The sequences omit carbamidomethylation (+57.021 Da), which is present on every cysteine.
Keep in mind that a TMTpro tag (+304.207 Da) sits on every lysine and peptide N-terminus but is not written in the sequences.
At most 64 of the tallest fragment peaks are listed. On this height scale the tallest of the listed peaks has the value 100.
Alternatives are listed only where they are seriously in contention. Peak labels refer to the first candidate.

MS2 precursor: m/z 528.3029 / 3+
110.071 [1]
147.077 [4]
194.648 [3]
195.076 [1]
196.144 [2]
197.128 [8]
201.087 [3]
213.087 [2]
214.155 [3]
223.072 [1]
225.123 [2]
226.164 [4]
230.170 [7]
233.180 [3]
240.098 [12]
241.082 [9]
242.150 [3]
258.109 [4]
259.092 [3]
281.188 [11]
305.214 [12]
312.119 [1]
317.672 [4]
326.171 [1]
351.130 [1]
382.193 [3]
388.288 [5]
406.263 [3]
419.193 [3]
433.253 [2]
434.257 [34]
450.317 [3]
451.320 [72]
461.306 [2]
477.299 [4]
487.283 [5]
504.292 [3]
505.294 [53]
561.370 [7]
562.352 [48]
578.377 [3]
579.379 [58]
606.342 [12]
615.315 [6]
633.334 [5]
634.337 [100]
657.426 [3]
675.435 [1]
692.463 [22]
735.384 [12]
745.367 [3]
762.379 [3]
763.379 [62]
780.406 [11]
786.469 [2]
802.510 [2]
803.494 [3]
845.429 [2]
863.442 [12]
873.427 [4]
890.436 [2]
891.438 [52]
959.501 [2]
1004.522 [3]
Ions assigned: 451.320 y1 +K; 226.164 y1^2+; 579.379 y2 +Q; 692.463 y3 +L; 434.257 b1 +E; 505.294 b2 +A; 634.337 b3 +E; 763.379 b4 +E; 891.438 b5 +Q; 1004.522 b6 +L; 561.370 y2-18; 562.352 y2-17; 675.435 y3-17; 802.510 y4-18; 803.494 y4-17; 487.283 b2-18; 745.367 b4-18; 873.427 b5-18; 406.263 a1; 477.299 a2; 606.342 a3; 735.384 a4; 863.442 a5; 201.087 AE internal; 214.155 QL-28 internal; 240.098 EQ-18 internal; 241.082 EE-18 internal; 242.150 QL internal; 258.109 EQ internal; 259.092 EE internal; 305.214 cleaved tag
Putative peptide: EAEEQLQK (99%)
Modified residues: only the fixed ones | Formula: C56[13C]14H117N13[15N]4O23 | Calculated monoisotopic mass: 1581.8859 Da | Precursor error: +0.6 ppm | Observed mass: 1581.887 Da

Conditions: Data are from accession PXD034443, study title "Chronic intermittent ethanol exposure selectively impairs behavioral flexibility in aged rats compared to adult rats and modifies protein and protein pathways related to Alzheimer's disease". Species of origin: Rattus norvegicus. Recorded for this sample: material: hippocampus; time: young adult (8 weeks old at start); tmt mix: ethanol gavage and water gavage rats; fraction: 12. Proteins were proteolysed with trypsin. The mass spectrometer used for acquisition was Q Exactive HF.